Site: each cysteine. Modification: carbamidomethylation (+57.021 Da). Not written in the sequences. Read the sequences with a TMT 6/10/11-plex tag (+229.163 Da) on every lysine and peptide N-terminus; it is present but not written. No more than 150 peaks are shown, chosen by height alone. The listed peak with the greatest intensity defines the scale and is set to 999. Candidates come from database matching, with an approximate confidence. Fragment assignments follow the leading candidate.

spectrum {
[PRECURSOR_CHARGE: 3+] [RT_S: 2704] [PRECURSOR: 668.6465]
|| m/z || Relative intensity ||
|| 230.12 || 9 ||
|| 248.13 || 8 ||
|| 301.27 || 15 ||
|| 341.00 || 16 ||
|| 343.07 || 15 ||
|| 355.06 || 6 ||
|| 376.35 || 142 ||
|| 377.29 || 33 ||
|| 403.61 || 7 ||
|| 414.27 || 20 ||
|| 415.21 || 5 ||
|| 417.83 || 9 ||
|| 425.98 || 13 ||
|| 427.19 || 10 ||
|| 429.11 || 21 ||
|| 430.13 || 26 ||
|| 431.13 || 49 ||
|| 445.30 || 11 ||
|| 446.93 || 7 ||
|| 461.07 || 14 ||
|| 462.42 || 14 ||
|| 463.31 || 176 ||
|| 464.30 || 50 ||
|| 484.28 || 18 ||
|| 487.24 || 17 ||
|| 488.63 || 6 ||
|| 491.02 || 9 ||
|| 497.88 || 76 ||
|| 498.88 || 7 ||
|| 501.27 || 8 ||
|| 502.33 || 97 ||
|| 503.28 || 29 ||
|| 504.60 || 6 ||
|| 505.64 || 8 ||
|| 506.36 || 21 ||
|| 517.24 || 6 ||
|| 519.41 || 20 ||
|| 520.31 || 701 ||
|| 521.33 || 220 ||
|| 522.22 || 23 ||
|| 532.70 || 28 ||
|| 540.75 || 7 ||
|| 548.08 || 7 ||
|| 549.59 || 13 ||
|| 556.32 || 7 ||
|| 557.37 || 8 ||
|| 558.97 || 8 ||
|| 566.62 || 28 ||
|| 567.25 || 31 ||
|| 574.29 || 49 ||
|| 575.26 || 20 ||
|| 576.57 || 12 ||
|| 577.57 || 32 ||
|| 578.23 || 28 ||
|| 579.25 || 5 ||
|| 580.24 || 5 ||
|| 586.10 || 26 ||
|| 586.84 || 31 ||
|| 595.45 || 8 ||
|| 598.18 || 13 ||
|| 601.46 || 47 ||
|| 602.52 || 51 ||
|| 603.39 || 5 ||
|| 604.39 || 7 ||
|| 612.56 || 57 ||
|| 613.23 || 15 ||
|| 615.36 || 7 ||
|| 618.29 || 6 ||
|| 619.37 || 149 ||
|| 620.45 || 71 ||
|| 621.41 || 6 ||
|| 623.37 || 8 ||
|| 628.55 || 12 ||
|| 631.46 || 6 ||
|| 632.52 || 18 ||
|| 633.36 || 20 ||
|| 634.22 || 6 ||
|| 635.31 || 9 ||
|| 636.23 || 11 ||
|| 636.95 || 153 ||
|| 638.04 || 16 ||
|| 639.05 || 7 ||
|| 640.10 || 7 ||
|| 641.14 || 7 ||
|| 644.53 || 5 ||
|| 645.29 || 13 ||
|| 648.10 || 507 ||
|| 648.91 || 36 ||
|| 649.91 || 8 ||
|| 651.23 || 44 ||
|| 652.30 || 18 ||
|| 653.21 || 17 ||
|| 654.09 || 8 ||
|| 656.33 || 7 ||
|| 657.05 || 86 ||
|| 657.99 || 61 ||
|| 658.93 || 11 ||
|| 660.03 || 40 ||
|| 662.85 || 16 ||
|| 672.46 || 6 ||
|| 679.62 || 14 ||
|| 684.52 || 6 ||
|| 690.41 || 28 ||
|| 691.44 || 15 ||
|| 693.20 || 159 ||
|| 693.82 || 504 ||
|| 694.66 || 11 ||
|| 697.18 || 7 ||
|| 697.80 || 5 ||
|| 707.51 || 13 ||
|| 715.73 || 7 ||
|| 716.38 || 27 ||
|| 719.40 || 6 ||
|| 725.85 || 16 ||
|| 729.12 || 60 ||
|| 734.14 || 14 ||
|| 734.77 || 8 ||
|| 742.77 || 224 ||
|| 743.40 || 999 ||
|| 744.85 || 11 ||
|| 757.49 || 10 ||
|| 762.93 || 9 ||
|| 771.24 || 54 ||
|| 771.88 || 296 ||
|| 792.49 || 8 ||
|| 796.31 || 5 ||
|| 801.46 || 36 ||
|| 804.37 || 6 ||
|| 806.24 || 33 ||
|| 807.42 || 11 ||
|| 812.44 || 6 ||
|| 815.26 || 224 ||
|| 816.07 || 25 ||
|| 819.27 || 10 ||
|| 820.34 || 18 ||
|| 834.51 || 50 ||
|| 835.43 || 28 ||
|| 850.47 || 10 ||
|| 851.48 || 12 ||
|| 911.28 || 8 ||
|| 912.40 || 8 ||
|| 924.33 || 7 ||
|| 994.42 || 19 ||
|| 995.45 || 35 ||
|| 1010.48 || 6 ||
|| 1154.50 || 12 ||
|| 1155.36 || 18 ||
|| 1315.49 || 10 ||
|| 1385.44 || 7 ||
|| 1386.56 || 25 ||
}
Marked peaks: 376.35 (y_1 +K) | 463.31 (y_2 +S) | 520.31 (y_3 +G) | 619.37 (y_4 +V) | 690.41 (y_5 +A) | 414.27 (b_2 +PS) | 574.29 (b_3 +C) | 834.51 (b_5 +PY) | 497.88 (b_6^2 +C) | 693.20 (b_9^2 +CCA) | 742.77 (b_10^2 +V) | 771.24 (b_11^2 +G) | 815.26 (b_12^2 +S) | 502.33 (y_3-H2O) | 601.46 (y_4-H2O) | 377.29 (y_1 13C) | 415.21 (b_2 13C) | 464.30 (y_2 13C) | 521.33 (y_3 13C) | 575.26 (b_3 13C) | 620.45 (y_4 13C) | 691.44 (y_5 13C) | 835.43 (b_5 13C)
Best match: PSCPYCCCAVGSK
Confidence: 0.99
Elemental formula: C77[13C]8H136N20[15N]2O25S4; Monoisotopic mass: 2002.9139 Da; Cleavages seen: 9 of 12; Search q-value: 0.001; Species: Homo sapiens

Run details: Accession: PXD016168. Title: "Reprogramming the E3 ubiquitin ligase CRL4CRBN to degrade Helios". Sample: Homo sapiens. Recorded for this sample: run type: fraction series; strain: Jurkat; material: cells; health: T-cell acute lymphoblastic leukemia cell line; time: 4 hours; tmt channels: vehicle (DMSO) x3, ALV1 1 µM, ALV2 1 µM; fraction: 7. Proteins were proteolysed with trypsin. MS/MS on Orbitrap Fusion Lumos, fragmentation by CID. Fragment tolerance: 0.5 m/z.